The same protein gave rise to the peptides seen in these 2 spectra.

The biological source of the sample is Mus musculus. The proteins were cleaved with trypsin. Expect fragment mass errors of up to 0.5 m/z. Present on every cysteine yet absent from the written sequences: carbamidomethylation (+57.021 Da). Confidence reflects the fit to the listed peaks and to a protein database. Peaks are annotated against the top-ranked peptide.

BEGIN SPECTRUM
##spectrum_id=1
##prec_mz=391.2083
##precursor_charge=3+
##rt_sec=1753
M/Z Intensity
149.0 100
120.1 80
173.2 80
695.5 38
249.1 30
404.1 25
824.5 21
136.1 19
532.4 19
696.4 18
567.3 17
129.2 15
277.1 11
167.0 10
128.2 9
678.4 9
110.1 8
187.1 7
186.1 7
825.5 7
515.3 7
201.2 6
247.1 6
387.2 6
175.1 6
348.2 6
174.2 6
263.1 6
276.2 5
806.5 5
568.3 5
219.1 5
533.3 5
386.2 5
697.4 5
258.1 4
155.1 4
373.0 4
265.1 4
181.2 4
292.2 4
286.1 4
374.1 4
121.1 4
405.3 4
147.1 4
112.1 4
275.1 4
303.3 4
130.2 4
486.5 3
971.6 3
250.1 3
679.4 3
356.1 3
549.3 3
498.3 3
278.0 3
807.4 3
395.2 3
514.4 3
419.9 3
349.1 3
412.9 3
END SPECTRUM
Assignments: F immonium = 120.1, a2 = 173.2, y5 = 695.5, y6 = 824.5, Y immonium = 136.1, y4 = 532.4, y5 isotope = 696.4, y1-H2O = 129.2, y5-NH3 = 678.4, y6 isotope = 825.5, b2 = 201.2, y6-H2O = 806.5, y4 isotope = 533.3, y1 = 147.1, y2 = 303.3, y7 = 971.6, y5-NH3 isotope = 679.4, y4-H2O = 514.4, y6++ = 412.9
Assignment: TVFEYQTRK
ID confidence: 99%

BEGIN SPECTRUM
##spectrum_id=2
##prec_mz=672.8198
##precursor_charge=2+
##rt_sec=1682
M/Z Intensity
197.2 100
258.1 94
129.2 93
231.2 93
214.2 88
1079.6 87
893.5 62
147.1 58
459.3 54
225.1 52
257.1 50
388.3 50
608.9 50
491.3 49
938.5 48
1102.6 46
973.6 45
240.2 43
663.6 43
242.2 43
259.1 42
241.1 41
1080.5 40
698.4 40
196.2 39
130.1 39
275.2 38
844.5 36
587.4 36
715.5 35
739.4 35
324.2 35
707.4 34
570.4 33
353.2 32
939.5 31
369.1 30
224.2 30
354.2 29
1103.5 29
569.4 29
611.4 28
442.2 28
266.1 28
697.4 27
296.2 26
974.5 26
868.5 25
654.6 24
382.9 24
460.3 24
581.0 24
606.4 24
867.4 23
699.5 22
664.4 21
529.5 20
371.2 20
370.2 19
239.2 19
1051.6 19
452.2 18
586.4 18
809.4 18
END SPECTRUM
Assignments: y1-H2O = 129.2, y9 = 1079.6, y8 = 893.5, y1 = 147.1, y10++ = 608.9, y5 = 491.3, parent-H2O++ = 663.6, y9 isotope = 1080.5, b5 = 739.4, y7 = 707.4, b2 = 266.1, y6 = 606.4, b9-H2O = 1051.6, b3 = 452.2
Assignment: KHWWTDSGAEK
ID confidence: 99%

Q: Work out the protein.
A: Collagen alpha-1(III) chain (Col3a1, P08121).

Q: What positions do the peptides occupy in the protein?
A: KHWWTDSGAEK (1311-1321), TVFEYQTRK (1425-1433).

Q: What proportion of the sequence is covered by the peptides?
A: Sequence coverage is 1% (20 of 1464 residues).